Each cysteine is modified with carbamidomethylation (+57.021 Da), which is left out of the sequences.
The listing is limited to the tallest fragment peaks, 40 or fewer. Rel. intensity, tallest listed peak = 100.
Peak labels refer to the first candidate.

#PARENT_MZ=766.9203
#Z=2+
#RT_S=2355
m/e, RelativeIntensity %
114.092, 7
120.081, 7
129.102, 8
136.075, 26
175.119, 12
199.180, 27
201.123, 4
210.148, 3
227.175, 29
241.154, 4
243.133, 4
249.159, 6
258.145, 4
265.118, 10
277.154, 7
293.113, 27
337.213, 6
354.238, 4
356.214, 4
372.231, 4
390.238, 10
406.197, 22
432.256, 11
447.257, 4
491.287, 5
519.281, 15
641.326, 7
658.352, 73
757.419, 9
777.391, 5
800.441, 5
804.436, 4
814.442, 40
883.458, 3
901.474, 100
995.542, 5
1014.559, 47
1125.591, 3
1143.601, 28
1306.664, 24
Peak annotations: y1 = 175.119, y4 = 432.256, y6 = 658.352, y7 = 757.419, y8 = 814.442, y9 = 901.474, y10 = 1014.559, y11 = 1143.601, y12 = 1306.664, b2 = 227.175, b3 = 390.238, b4 = 519.281, y6-NH3 = 641.326, y9-H2O = 883.458, y11-H2O = 1125.591, b3-H2O = 372.231, a2 = 199.180, a4 = 491.287, internal-IS = 201.123, internal-EI = 243.133, internal-LY-CO = 249.159, internal-ISG = 258.145, internal-YE-CO = 265.118, internal-LY = 277.154, internal-YE = 293.113, internal-LYE = 406.197, immonium Y = 136.075
Sequence: ILYEISGVPESVAR
Conf.: confident, 99%
Modified residues: none
Molecular formula: C69H113N17O22
Theoretical neutral mass: 1531.8246 Da
Precursor mass error: +0.9 ppm
Observed mass: 1531.826 Da
Residues whose order the peaks leave open: P9-E10, S11-A13

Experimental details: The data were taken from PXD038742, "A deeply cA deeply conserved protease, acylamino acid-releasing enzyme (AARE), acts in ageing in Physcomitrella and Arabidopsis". Sample details: organism: Physcomitrella patens. The digesting enzyme was trypsin. Acquisition was done on Q Exactive.